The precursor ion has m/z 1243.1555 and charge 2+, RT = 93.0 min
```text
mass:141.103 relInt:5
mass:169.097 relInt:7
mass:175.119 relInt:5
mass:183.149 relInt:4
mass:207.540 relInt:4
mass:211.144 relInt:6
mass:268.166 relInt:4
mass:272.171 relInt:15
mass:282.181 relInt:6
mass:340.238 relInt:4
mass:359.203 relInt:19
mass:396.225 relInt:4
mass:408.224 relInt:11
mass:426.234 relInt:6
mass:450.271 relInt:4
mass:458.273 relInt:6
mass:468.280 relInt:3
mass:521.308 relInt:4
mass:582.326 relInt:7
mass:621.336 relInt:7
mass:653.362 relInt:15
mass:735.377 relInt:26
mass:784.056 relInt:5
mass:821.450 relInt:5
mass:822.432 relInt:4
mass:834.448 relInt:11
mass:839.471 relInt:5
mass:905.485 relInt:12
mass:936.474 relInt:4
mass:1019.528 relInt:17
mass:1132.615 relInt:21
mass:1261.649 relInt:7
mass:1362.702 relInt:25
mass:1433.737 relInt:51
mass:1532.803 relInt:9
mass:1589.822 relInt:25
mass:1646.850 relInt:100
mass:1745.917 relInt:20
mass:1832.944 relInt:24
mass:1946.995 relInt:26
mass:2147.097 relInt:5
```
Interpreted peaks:
175.119	y1 +R
272.171	y2 +P
359.203	y3 +S
458.273	y4 +V
621.336	y5 +Y
735.377	y6 +N
834.448	y7 +V
905.485	y8 +A
1019.528	y9 +N
1132.615	y10 +I
1261.649	y11 +E
1362.702	y12 +T
1433.737	y13 +A
1532.803	y14 +V
1589.822	y15 +G
1646.850	y16 +G
1745.917	y17 +V
1832.944	y18 +S
1946.995	y19 +N
2147.097	y21 +SL
169.097	b2 +AP
282.181	b3 +L
426.234	b5 +GS
653.362	b7 +LN
408.224	b5-H2O
521.308	b6-H2O
821.450	b9-H2O
822.432	b9-NH3
936.474	b11-NH3
141.103	a2
183.149	PL-CO internal
211.144	PL internal
268.166	PLG internal
468.280	PLGSL internal
582.326	PLGSLN internal
Peptide matches:
- APLGSLNSVGGVATEINAVNYVSPR (99%)
Modified residues: none
Mass error: -0.3 ppm
Explained intensity: 95%
Bonds covered: 23 of 24
Precursor neutral mass: 2484.296 Da
Specificity: one end was not made by the enzyme

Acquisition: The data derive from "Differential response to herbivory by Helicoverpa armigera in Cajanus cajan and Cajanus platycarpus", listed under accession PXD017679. Organism(s): Cajanus cajan. Proteins were cut into peptides with trypsin. The mass spectrometer used for acquisition was Q Exactive HF.